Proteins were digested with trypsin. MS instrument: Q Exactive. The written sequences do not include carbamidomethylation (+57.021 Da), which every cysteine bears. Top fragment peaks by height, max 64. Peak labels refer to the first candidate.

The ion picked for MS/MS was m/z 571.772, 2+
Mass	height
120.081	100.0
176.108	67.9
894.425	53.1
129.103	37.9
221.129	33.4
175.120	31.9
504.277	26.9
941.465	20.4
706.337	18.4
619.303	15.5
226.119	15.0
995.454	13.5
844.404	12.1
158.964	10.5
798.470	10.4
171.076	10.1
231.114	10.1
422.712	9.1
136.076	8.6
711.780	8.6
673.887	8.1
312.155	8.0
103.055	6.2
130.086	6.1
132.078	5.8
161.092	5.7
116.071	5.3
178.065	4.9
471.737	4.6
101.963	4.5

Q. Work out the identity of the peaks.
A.
175.120,y1 +R
504.277,y4 +LSE
619.303,y5 +D
706.337,y6 +S
894.425,y8 +ST
995.454,y9 +T
231.114,b2-18
221.129,a2
120.081,imm(F)

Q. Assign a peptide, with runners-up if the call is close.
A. FTSTSDLSER
Confidence: 0.99
Other candidates: none found